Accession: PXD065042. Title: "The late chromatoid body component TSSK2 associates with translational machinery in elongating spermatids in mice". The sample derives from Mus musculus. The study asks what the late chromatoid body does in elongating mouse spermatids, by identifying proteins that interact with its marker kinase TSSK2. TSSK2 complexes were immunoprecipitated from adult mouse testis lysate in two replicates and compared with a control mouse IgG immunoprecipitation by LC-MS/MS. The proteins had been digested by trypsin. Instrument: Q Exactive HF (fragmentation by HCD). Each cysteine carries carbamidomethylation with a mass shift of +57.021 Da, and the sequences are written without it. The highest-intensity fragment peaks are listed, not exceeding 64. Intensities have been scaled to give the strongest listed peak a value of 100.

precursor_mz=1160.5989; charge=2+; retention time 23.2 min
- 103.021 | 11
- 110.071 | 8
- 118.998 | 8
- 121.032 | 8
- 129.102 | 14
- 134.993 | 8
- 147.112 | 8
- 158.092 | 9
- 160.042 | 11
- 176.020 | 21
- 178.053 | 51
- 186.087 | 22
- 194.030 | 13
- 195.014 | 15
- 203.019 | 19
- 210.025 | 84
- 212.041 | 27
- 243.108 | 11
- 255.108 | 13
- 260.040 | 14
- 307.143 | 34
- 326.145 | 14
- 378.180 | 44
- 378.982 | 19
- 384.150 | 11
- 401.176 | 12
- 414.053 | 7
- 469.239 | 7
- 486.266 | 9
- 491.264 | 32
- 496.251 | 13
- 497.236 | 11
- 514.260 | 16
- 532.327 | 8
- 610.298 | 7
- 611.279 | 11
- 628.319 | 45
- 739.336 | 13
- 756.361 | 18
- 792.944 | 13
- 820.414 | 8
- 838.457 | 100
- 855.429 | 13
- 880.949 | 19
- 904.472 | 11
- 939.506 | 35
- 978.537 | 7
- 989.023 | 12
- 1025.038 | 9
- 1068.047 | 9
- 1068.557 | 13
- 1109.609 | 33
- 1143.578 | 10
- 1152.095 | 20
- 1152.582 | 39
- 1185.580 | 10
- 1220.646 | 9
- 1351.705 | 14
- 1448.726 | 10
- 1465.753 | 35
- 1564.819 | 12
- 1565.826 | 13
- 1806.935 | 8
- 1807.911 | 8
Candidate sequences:
* NASAGLNQVNNQGLTPLHLACK (confidence 0.99)
Calculated mass: 2319.1754 Da
Precursor error: +3.4 ppm
From protein: 85/88 kDa calcium-independent phospholipase A2 (Pla2g6, P97819)
Observed mass: 2319.183 Da
Order not fixed by the main ion series: N1-A2, S3-A4, N7-Q8, N11-Q12, G13-L14, P16-L17
Annotation: 110.07: immonium H, 129.10: y1-H2O, 147.11: y1, 158.09: a2, 186.09: b2, 243.11: int NQ, 255.11: b3-H2O, 307.14: y2, 326.15: b4-H2O, 378.18: y3, 384.15: b5-NH3, 401.18: b5, 486.27: a6, 491.26: y4, 496.25: b6-H2O, 497.24: b6-NH3, 514.26: b6, 610.30: b7-H2O, 611.28: b7-NH3, 628.32: y5, 739.34: b8-NH3, 756.36: b8, 838.46: y7, 855.43: b9, 939.51: y8, 989.02: y18(2+), 1068.05: y20(2+), 1068.56: y20(2+) isotope, 1109.61: y10, 1220.65: y11-NH3, 1351.71: y12, 1448.73: y13-NH3, 1465.75: y13, 1564.82: y14, 1565.83: y14 isotope, 1806.94: y16